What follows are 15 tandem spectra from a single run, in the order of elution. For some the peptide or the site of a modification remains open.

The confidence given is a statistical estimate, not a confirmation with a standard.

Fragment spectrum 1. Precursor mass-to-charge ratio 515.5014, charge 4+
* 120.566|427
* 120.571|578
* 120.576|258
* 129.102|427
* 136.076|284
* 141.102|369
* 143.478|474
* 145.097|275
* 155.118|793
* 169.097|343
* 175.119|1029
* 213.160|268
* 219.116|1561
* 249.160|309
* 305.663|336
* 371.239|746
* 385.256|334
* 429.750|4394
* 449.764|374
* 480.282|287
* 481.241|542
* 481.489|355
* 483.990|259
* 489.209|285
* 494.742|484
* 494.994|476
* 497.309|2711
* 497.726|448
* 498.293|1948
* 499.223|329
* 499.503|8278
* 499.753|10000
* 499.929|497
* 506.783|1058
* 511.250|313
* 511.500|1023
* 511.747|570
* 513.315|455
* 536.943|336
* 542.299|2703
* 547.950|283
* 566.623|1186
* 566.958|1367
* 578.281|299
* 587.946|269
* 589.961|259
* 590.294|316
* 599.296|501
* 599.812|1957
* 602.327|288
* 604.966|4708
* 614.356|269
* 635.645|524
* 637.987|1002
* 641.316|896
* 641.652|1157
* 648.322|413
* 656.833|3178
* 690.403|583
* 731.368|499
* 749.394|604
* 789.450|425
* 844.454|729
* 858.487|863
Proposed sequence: M[Oxidation]VDAEK[Carbamidomethyl]NDANIREEPVR
Conf.: 55%
Other contenders: [Carbamidomethyl]-M[Oxidation]VDAEKNDANIREEPVR (15%)
The peaks do not settle the modification site.
Marked peaks, assuming the first: 175.119 (y1), 219.116 (a2), 371.239 (y3), 449.764 (y7²⁺), 499.503 (p-CH4SO⁴⁺), 499.753 (p-CH4SO⁴⁺ iso1), 499.929 (y12³⁺), 506.783 (y8²⁺), 511.250 (p-NH3⁴⁺), 542.299 (y9²⁺), 566.623 (y14³⁺), 566.958 (y14³⁺ iso1), 599.812 (y10²⁺), 604.966 (y15³⁺), 637.987 (y16³⁺), 648.322 (y11-NH3²⁺), 656.833 (y11²⁺), 749.394 (y12²⁺)

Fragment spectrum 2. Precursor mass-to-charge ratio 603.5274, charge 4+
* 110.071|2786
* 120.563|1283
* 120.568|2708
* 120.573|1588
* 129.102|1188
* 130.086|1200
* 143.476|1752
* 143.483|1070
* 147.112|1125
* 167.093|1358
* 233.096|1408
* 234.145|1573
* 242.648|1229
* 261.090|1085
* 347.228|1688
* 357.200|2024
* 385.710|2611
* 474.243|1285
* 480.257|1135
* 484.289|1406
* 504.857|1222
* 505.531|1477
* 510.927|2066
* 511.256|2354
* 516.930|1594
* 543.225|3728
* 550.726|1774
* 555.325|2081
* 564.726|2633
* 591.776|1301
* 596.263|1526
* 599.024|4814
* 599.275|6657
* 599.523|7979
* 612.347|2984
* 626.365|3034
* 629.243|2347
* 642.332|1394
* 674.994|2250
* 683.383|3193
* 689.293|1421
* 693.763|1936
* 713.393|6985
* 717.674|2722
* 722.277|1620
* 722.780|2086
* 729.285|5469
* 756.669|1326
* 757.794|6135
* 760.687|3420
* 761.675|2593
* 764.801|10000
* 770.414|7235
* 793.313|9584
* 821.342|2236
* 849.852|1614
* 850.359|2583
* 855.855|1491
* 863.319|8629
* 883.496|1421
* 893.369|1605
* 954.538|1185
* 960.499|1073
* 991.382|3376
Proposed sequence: MEESRDDQHEEAALSAAH[Carbamidomethyl]LSK
Conf.: 30%
Other contenders: none in contention
Marked peaks: 110.071 (Imm-H), 129.102 (y1-H2O), 130.086 (y1-NH3), 147.112 (y1), 233.096 (a2), 234.145 (y2), 261.090 (b2), 347.228 (y3), 385.710 (y7²⁺), 474.243 (y13³⁺), 516.930 (y14³⁺), 564.726 (b9²⁺), 599.024 (p-H2O⁴⁺), 599.275 (p-NH3⁴⁺), 599.523 (p-NH3⁴⁺ iso1), 612.347 (y5), 629.243 (b10²⁺), 642.332 (y12²⁺), 683.383 (y6), 693.763 (b11²⁺), 717.674 (y19³⁺), 729.285 (b12²⁺), 760.687 (y20³⁺), 764.801 (b13²⁺), 770.414 (y7), 821.342 (b14²⁺), 855.855 (b15-H2O²⁺), 863.319 (b7), 883.496 (y8), 954.538 (y9), 991.382 (b8)

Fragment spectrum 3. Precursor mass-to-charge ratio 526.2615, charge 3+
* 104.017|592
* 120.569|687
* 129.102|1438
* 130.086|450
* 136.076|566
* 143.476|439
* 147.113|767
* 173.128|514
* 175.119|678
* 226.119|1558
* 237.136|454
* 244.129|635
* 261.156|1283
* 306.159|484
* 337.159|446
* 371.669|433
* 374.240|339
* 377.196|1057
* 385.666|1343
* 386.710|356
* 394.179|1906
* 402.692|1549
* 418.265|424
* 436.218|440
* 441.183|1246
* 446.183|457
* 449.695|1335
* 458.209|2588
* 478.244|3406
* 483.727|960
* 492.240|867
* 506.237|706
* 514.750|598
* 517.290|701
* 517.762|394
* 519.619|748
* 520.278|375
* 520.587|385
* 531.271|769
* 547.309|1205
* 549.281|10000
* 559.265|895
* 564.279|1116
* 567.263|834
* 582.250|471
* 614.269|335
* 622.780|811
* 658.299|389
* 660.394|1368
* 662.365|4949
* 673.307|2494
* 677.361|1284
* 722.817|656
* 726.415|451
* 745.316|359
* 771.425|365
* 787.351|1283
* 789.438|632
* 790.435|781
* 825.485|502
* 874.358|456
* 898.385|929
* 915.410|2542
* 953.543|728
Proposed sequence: C[Carbamidomethyl]R[Methyl]DLNNQLATAMR
Conf.: 60%
Other contenders: C[Carbamidomethyl]RD[Methyl]LNNQLATAMR (30%)
The peaks do not settle the modification site.
Marked peaks, assuming the first: 175.119 (y1), 226.119 (int ATA-H2O), 244.129 (int ATA), 306.159 (y2), 337.159 (b5²⁺), 377.196 (y3), 385.666 (b6-NH3²⁺), 386.710 (y7-H2O²⁺), 394.179 (b6²⁺), 446.183 (b3), 449.695 (b7-NH3²⁺), 458.209 (b7²⁺), 478.244 (y4), 506.237 (b8-NH3²⁺), 514.750 (b8²⁺), 520.587 (p-NH3³⁺), 531.271 (y5-H2O), 549.281 (y5), 559.265 (b4), 662.365 (y6), 673.307 (b5), 787.351 (b6), 898.385 (b7-NH3), 915.410 (b7)

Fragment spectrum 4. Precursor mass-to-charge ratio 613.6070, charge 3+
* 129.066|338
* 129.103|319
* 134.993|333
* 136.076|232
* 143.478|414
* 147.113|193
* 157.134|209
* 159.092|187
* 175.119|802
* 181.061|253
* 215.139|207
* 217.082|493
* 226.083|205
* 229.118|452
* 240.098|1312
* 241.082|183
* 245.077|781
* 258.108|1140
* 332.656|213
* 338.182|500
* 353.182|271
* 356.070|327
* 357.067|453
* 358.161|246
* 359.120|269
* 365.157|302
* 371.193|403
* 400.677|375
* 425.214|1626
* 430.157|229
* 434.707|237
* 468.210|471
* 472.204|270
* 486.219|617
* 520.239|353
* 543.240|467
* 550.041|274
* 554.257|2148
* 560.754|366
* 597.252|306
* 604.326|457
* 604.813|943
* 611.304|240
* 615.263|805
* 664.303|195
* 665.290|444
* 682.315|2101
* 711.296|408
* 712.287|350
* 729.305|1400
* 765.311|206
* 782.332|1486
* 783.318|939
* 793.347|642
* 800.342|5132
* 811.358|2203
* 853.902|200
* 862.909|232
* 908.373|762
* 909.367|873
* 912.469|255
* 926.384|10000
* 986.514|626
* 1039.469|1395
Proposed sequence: [Acetyl]-SQLDENAIDEQESYR
Conf.: 90%
Other contenders: none in contention
Marked peaks: 136.076 (Imm-Y), 175.119 (y1), 217.082 (int ES), 229.118 (int LD), 240.098 (b2-H2O), 241.082 (b2-NH3), 245.077 (int DE), 258.108 (b2), 332.656 (y5-H2O²⁺), 338.182 (y2), 353.182 (b3-H2O), 358.161 (int LDE), 359.120 (int DEN), 371.193 (b3), 425.214 (y3), 430.157 (int DENA), 468.210 (b4-H2O), 472.204 (int LDEN), 486.219 (b4), 520.239 (y8²⁺), 554.257 (y4), 597.252 (b5-H2O), 615.263 (b5), 664.303 (y5-H2O), 665.290 (y5-NH3), 682.315 (y5), 711.296 (b6-H2O), 729.305 (b6), 782.332 (b7-H2O), 783.318 (b7-NH3), 793.347 (y6-H2O), 800.342 (b7), 811.358 (y6), 908.373 (y7-H2O), 909.367 (y7-NH3), 926.384 (y7), 1039.469 (y8)

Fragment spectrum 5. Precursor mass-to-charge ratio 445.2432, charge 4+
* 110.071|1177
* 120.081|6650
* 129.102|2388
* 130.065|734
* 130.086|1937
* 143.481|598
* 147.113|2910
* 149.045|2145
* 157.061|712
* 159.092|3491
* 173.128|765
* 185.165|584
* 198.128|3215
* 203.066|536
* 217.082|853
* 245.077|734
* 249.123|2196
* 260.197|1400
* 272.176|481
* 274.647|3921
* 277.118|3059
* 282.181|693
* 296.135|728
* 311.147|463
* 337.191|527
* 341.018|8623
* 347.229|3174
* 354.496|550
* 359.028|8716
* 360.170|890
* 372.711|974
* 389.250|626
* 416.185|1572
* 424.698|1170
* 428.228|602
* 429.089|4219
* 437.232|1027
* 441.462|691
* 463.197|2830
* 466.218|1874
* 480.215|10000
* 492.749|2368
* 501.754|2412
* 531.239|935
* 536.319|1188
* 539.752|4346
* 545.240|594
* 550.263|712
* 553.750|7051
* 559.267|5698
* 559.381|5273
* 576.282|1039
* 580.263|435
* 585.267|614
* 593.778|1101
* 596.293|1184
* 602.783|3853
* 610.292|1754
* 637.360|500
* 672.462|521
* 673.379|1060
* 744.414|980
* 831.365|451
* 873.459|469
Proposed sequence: [Carbamidomethyl]-THFHHNQFIIVSLK
Conf.: 50%
Other contenders: TH[Carbamidomethyl]FHHNQFIIVSLK (20%)
The peaks do not settle the modification site.
Marked peaks, assuming the first: 110.071 (Imm-H), 120.081 (Imm-F), 129.102 (y1-H2O), 130.086 (y1-NH3), 147.113 (y1), 260.197 (y2), 296.135 (b2), 347.229 (y3), 416.185 (b6²⁺), 480.215 (b7²⁺), 545.240 (b8-NH3²⁺), 553.750 (b8²⁺), 559.381 (y5), 580.263 (b4), 610.292 (b9²⁺), 672.462 (y6), 831.365 (b6)

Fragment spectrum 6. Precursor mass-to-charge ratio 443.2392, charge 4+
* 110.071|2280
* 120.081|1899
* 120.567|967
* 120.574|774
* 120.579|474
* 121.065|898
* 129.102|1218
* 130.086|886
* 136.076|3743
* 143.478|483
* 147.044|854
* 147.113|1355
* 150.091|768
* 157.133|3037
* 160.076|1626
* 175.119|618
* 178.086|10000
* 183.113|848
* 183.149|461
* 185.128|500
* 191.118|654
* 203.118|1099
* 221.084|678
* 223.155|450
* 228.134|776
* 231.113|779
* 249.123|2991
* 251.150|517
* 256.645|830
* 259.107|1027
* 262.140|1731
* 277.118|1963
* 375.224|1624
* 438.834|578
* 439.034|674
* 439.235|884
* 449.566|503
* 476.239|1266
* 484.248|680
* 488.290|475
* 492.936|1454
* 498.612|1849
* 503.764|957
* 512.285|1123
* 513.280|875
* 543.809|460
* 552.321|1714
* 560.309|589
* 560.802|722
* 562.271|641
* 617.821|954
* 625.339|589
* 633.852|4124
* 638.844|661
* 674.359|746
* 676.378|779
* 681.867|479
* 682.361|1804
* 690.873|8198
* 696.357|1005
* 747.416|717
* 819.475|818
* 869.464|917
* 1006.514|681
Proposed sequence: [Acetyl]-YALNYQRPPLHIDK
Conf.: 55%
Other contenders: none in contention
Marked peaks: 110.071 (Imm-H), 129.102 (y1-H2O), 130.086 (y1-NH3), 136.076 (Imm-Y), 147.113 (y1), 157.133 (int AL-CO), 178.086 (a1), 185.128 (int AL), 223.155 (int LH-CO), 228.134 (int LN), 249.123 (a2), 251.150 (int LH), 256.645 (y4²⁺), 259.107 (b2-H2O), 262.140 (y2), 277.118 (b2), 375.224 (y3), 476.239 (b7²⁺), 488.290 (y8²⁺), 498.612 (y12³⁺), 512.285 (y4), 543.809 (y9-NH3²⁺), 552.321 (y9²⁺), 562.271 (int NYQR), 625.339 (y10-NH3²⁺), 633.852 (y10²⁺), 681.867 (y11-H2O²⁺), 682.361 (y11-NH3²⁺), 690.873 (y11²⁺), 747.416 (y12²⁺), 819.475 (y7)

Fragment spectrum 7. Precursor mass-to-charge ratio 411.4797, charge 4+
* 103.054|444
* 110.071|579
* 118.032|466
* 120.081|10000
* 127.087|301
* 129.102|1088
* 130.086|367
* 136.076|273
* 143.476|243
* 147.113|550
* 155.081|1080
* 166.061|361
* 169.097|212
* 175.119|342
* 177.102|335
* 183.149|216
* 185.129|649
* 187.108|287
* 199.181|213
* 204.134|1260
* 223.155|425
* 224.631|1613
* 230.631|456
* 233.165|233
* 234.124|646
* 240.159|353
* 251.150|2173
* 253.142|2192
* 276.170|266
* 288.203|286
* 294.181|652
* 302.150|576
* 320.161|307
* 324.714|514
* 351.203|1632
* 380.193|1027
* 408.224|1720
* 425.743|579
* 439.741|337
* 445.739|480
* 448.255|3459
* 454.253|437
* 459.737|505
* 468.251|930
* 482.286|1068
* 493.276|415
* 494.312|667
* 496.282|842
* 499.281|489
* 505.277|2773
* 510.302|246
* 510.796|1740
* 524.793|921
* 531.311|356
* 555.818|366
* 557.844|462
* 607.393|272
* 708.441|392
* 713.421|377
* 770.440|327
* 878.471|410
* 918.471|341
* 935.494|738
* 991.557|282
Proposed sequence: LHELK[Carbamidomethyl]EAGLFPGFK
Conf.: 50%
Other contenders: LHELKE[Carbamidomethyl]AGLFPGFK (20%)
The peaks do not settle the modification site.
Marked peaks, assuming the first: 110.071 (Imm-H), 120.081 (Imm-F), 127.087 (int PG-CO), 129.102 (y1-H2O), 130.086 (y1-NH3), 147.113 (y1), 155.081 (int PG), 223.155 (a2), 224.631 (y4²⁺), 251.150 (b2), 276.170 (y2-H2O), 294.181 (y2), 302.150 (int FPG), 351.203 (y3), 380.193 (b3), 439.741 (b7²⁺), 448.255 (y4), 459.737 (b8-NH3²⁺), 468.251 (b8²⁺), 493.276 (b4), 524.793 (b9²⁺), 878.471 (b7), 918.471 (b8-NH3), 935.494 (b8)

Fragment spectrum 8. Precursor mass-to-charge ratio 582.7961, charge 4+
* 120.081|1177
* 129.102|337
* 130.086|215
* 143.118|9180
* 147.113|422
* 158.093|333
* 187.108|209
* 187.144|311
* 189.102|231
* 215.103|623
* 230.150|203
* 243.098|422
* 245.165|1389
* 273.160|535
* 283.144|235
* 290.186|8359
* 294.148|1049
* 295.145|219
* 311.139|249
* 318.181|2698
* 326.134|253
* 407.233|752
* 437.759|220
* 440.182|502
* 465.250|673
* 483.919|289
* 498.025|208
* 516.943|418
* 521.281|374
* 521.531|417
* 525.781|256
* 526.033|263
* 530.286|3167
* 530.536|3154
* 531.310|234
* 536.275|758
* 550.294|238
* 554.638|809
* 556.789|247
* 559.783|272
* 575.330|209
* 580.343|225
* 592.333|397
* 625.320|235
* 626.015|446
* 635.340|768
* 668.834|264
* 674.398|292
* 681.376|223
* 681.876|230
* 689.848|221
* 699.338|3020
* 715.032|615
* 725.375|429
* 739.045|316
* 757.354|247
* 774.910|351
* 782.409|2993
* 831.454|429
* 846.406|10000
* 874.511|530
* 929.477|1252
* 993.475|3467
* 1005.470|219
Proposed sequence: NADDRFFTSDVSVSLVK[Carbamidomethyl]NTR
Conf.: 40%
Other contenders: none in contention
Marked peaks: 120.081 (Imm-F), 158.093 (a2), 437.759 (y7²⁺), 575.330 (y4), 580.343 (y10²⁺), 674.398 (y5), 681.376 (y12²⁺), 681.876 (y12²⁺ iso1), 715.032 (y18³⁺), 874.511 (y7)

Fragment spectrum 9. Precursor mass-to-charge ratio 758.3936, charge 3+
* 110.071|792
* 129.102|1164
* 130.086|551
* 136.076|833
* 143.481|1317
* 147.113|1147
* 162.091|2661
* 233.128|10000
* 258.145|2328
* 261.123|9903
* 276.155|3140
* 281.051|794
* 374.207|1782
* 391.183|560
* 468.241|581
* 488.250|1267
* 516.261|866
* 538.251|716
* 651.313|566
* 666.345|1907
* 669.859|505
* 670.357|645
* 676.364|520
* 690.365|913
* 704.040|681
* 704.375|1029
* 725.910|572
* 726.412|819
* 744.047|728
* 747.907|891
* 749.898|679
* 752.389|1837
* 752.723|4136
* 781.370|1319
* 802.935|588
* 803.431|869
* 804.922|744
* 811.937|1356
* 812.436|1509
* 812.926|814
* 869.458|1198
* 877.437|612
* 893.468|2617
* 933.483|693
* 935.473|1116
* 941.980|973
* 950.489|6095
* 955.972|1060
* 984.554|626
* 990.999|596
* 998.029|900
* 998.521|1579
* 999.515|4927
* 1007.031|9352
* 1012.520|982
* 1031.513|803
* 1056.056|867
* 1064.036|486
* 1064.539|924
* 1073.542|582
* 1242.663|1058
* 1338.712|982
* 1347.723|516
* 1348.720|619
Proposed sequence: [Delta:H(2)C(2)]-YALNYQRPPLHIDKFDEK
Conf.: 85%
Other contenders: none in contention
Marked peaks: 110.071 (Imm-H), 129.102 (y1-H2O), 130.086 (y1-NH3), 136.076 (Imm-Y), 147.113 (y1), 162.091 (a1), 233.128 (a2), 258.145 (y2-H2O), 261.123 (b2), 276.155 (y2), 374.207 (b3), 391.183 (y3), 468.241 (b7²⁺), 488.250 (b4), 516.261 (y8²⁺), 538.251 (y4), 651.313 (b5), 666.345 (y5), 669.859 (y11²⁺), 670.357 (y11²⁺ iso1), 690.365 (b11²⁺), 747.907 (y12²⁺), 752.389 (p-H2O³⁺), 752.723 (p-NH3³⁺), 781.370 (y6), 802.935 (y13-H2O²⁺), 803.431 (y13-NH3²⁺), 811.937 (y13²⁺), 812.436 (y13²⁺ iso1), 877.437 (y7-NH3), 893.468 (y14²⁺), 933.483 (b15-NH3²⁺), 935.473 (b7), 941.980 (y15-NH3²⁺), 950.489 (y15²⁺), 990.999 (b16-NH3²⁺), 998.029 (y16-H2O²⁺), 998.521 (y16-NH3²⁺), 999.515 (b16²⁺), 1007.031 (y16²⁺), 1031.513 (y8), 1064.036 (b17²⁺), 1064.539 (b17²⁺ iso1), 1242.663 (b10), 1338.712 (y11)

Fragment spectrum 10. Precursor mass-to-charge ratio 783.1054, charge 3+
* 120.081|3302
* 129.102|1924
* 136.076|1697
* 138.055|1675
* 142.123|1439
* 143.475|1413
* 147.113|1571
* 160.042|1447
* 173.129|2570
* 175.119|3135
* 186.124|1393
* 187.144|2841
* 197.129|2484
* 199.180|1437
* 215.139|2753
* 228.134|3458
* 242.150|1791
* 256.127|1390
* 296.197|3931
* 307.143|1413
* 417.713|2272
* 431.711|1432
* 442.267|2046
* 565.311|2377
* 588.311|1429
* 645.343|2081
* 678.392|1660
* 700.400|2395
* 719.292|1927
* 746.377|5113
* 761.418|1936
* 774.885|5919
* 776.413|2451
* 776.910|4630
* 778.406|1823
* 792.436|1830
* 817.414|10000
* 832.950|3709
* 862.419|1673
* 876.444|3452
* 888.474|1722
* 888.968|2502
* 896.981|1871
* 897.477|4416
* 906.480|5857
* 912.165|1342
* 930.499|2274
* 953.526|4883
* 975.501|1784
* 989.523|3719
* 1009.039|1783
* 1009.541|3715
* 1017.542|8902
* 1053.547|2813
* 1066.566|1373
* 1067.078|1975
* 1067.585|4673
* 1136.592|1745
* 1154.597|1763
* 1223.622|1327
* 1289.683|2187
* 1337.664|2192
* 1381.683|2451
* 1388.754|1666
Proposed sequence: LTVQLQLYVSK[Carbamidomethyl]SIASANQQAK
Conf.: 75%
Other contenders: none in contention
Marked peaks: 129.102 (y1-H2O), 136.076 (Imm-Y), 147.113 (y1), 187.144 (a2), 197.129 (b2-H2O), 215.139 (b2), 228.134 (int VQ), 242.150 (int QL), 296.197 (b3-H2O), 442.267 (b4), 588.311 (y5), 645.343 (y12²⁺), 700.400 (b12-H2O²⁺), 746.377 (y7), 776.413 (y14²⁺), 817.414 (y8), 832.950 (y15²⁺), 888.474 (y16-NH3²⁺), 888.968 (y16-NH3²⁺ iso1), 896.981 (y16²⁺), 930.499 (y9), 953.526 (y17²⁺), 1009.039 (y18-NH3²⁺), 1009.541 (y18-NH3²⁺ iso1), 1017.542 (y10), 1067.078 (y19²⁺), 1067.585 (y19²⁺ iso1), 1289.683 (y12), 1388.754 (y13)

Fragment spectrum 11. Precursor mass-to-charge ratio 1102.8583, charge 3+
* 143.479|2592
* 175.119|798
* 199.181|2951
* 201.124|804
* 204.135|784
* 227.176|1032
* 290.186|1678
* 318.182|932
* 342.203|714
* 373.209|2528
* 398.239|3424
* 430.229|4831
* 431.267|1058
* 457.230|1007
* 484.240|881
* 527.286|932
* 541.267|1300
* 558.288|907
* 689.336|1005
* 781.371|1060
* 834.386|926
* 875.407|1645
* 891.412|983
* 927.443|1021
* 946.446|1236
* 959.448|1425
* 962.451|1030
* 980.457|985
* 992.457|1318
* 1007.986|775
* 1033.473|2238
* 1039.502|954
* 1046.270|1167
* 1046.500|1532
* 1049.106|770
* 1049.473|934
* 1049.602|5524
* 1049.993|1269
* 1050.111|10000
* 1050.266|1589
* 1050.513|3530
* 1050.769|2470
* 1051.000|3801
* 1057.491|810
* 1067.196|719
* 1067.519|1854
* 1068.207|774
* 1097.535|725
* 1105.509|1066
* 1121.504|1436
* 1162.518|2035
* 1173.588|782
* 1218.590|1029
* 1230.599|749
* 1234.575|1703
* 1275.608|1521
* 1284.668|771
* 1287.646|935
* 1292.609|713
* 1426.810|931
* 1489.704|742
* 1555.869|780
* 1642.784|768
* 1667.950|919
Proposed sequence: unidentified

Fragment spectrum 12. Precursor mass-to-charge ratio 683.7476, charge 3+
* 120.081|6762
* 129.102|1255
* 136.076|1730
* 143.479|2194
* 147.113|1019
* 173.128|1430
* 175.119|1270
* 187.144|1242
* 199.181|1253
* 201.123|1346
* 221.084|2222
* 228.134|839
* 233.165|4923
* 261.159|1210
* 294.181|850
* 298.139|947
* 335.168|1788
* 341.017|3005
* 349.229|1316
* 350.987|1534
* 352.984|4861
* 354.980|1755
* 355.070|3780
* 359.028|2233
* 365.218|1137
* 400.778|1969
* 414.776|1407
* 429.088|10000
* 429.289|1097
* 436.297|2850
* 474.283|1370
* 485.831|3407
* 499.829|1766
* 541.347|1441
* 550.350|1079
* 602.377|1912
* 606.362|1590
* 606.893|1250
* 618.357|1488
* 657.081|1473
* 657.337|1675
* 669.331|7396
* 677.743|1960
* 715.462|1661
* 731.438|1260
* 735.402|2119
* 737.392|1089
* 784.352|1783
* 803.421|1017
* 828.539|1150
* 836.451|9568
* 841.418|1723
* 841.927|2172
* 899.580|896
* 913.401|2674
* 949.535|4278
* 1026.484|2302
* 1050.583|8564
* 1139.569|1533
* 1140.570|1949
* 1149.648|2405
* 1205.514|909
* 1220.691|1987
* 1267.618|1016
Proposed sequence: ARVFKLIAVTITEIQAFK via the M+1 peak
Conf.: 99%
Other contenders: none in contention
Marked peaks: 120.081 (Imm-F), 129.102 (y1-H2O), 147.113 (y1), 294.181 (y2), 349.229 (b6-H2O²⁺), 365.218 (y3), 414.776 (b7²⁺), 474.283 (b4), 499.829 (b9²⁺), 541.347 (b10-H2O²⁺), 550.350 (b10²⁺), 602.377 (b5), 606.362 (y5), 606.893 (b11²⁺), 677.743 (p-NH3³⁺), 715.462 (b6), 735.402 (y6), 828.539 (b7), 836.451 (y7), 899.580 (b8), 949.535 (y8), 1050.583 (y9), 1149.648 (y10), 1220.691 (y11)

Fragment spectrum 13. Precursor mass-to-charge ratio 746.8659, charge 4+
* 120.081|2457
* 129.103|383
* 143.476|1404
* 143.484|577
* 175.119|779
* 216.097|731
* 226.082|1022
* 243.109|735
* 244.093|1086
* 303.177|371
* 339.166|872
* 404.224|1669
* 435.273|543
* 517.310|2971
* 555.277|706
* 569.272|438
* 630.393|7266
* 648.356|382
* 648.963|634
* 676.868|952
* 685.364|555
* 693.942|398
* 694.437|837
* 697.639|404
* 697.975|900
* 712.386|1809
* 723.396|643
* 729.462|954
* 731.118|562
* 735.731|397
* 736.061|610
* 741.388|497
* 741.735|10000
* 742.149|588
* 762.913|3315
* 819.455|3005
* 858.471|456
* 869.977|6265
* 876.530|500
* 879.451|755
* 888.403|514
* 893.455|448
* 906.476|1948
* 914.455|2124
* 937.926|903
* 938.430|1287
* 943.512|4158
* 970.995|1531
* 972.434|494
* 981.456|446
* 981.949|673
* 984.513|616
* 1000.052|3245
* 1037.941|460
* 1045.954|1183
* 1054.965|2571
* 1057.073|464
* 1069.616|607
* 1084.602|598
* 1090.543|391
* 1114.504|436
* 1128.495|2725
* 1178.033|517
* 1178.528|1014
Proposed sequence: unknown

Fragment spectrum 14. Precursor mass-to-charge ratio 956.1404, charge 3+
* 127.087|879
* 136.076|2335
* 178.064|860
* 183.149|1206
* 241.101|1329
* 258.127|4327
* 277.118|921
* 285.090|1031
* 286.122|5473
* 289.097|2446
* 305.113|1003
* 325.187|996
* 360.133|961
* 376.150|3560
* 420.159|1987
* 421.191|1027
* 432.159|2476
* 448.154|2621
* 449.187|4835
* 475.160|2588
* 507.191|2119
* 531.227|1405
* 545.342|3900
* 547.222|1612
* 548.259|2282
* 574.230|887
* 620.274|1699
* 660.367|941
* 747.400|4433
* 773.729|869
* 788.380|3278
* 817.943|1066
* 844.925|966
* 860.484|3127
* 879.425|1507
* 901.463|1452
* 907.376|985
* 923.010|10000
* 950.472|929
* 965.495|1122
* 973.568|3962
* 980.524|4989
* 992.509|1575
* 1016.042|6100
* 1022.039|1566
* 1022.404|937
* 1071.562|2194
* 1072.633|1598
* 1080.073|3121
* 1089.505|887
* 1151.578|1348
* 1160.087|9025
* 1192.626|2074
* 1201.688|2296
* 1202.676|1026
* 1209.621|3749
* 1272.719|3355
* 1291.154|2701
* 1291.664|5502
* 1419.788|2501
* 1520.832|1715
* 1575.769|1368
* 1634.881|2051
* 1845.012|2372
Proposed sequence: [Delta:H(2)C(2)]-QMYVC[Carbamidomethyl]QADPINTFAEVLISDLREK
Conf.: 85%
Other contenders: none in contention
Marked peaks: 127.087 (a1), 136.076 (Imm-Y), 258.127 (a2), 286.122 (b2), 289.097 (int C[Carbamidomethyl]Q), 325.187 (int PIN), 360.133 (int C[Carbamidomethyl]QA), 421.191 (a3), 432.159 (b3-NH3), 449.187 (b3), 475.160 (int C[Carbamidomethyl]QAD), 531.227 (b4-NH3), 545.342 (y4), 548.259 (b4), 660.367 (y5), 747.400 (y6), 817.943 (y14²⁺), 860.484 (y7), 907.376 (b7), 923.010 (y16²⁺), 950.472 (p-NH3³⁺), 973.568 (y8), 980.524 (y17²⁺), 1016.042 (y18²⁺), 1022.404 (b8), 1071.562 (y19-NH3²⁺), 1072.633 (y9), 1080.073 (y19²⁺), 1151.578 (y20-NH3²⁺), 1160.087 (y20²⁺), 1201.688 (y10), 1209.621 (y21²⁺), 1272.719 (y11), 1291.154 (y22²⁺), 1291.664 (y22²⁺ iso1), 1419.788 (y12), 1520.832 (y13), 1634.881 (y14), 1845.012 (y16)

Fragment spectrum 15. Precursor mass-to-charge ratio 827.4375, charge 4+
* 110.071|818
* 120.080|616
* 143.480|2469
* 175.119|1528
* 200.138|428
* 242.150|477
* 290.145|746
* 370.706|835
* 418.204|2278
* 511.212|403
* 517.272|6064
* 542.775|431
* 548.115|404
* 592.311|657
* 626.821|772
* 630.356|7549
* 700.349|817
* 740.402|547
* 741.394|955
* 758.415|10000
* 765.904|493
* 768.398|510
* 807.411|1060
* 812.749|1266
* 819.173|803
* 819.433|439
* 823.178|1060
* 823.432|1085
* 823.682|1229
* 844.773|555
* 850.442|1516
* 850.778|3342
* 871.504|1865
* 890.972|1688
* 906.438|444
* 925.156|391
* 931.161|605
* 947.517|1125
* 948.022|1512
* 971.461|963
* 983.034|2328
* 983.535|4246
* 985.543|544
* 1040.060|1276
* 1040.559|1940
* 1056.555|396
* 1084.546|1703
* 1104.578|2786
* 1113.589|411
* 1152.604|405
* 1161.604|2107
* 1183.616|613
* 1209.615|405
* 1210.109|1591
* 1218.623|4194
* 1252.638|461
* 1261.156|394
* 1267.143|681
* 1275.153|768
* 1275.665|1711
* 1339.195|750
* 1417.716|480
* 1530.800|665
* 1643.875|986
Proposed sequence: not identified

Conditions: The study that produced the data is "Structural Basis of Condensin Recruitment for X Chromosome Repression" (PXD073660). The sample analysed here came from Caenorhabditis elegans. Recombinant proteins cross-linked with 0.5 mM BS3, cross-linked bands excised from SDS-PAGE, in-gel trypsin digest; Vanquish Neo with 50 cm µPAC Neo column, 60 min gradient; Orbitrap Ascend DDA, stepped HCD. The sample: treatment: BS3 cross-linking; dose: 0.5 mM BS3; extract: in-gel trypsin digest of cross-linked bands. The enzyme used for digestion was trypsin. Acquisition instrument: Orbitrap Ascend.